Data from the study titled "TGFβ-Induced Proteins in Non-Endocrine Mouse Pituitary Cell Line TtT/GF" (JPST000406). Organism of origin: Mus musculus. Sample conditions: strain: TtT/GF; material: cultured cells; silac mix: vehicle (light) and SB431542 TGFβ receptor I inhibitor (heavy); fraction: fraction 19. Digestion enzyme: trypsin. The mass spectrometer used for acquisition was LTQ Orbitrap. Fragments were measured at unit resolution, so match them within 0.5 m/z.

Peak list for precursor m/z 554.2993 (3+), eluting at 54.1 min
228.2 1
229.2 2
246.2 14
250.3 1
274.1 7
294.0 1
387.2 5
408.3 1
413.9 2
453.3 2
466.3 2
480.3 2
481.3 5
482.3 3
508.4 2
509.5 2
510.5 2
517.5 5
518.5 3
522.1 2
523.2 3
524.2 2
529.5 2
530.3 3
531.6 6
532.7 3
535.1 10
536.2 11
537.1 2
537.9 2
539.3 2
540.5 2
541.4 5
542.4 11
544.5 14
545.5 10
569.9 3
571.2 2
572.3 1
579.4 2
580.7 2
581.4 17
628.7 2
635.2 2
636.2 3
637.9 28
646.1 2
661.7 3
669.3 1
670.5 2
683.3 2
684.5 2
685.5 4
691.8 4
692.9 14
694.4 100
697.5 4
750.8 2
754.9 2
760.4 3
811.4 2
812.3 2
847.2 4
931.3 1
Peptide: C(cam)ILLSNLSNTSHAPK(+6) (0.99)
Mods: carbamidomethylation on C1 and a heavy SILAC label on K15 | Error: +3.1 ppm | Matched intensity: 47% | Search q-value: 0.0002 | From protein: Fatty acid synthase (Fasn, P19096) | Position in protein: 1464-1478 | Species: Mus musculus | Precursor neutral mass: 1659.876 Da | Order taken from the database: C1-I2, S5-S8, N9-K15
What each peak is:
ion	m/z
y13^2+	694.4
y12^2+	637.9
y11^2+	581.4
a2	246.2
b2	274.1
b3	387.2
y7	760.4